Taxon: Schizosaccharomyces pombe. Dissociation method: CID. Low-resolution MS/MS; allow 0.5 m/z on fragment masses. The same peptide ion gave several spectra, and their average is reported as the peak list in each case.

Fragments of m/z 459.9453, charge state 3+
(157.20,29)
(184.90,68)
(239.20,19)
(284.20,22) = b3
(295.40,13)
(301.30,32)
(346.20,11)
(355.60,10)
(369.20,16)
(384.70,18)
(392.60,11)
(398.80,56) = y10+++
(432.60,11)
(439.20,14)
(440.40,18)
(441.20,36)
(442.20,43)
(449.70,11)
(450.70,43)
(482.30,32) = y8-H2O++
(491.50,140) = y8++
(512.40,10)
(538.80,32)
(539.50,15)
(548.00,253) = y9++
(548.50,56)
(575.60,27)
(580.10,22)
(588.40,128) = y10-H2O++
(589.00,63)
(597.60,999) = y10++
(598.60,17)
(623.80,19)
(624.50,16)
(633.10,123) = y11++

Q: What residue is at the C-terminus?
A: Arginine, written R.

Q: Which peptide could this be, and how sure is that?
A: LAVIVDIVDHKR
Assignment confidence: very strong